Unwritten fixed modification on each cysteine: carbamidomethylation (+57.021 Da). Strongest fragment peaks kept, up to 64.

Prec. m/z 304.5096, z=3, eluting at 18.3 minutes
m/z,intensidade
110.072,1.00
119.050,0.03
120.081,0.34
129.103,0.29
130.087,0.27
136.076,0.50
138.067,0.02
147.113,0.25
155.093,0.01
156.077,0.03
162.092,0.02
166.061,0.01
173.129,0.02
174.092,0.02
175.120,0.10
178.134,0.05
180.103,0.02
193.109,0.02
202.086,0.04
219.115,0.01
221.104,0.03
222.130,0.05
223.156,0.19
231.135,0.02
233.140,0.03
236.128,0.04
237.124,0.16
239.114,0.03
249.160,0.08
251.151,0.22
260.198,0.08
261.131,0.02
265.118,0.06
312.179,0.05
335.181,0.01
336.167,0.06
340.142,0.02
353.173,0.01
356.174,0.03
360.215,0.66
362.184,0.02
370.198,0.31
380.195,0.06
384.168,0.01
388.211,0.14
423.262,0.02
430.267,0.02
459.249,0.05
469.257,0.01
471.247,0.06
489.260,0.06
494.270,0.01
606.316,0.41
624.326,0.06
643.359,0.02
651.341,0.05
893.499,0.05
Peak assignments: 147.113 is y1, 260.198 is y2, 423.262 is y3, 251.151 is b2, 388.211 is b3, 489.260 is b4, 129.103 is y1-H2O, 130.087 is y1-NH3, 643.359 is y5-H2O, 233.140 is b2-H2O, 370.198 is b3-H2O, 471.247 is b4-H2O, 236.128 is b4-H2O(2+), 223.156 is a2, 360.215 is a3, 221.104 is internal HT-H2O, 237.124 is internal TY-CO, 239.114 is internal HT, 265.118 is internal TY, 110.072 is imm. H, 136.076 is imm. Y
Putative peptide: HLHTYIK (confidence 99%)
Modified residues: none; Calculated mass: 910.5025 Da; Mass error: +4.9 ppm; Intensity explained: 70%; From protein: 4Fe-4S ferredoxin-type domain-containing protein (HMPREF9195_02062, A0AA87TFS3); Residues: 236-242; Neutral mass: 910.507 Da; Stretches of unproven order: H1-L2

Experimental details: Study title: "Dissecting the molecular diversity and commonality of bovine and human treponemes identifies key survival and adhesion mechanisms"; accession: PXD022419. Conditions of this sample: material: cell pellet. The sample was digested using trypsin. Analysis was carried out on Q Exactive.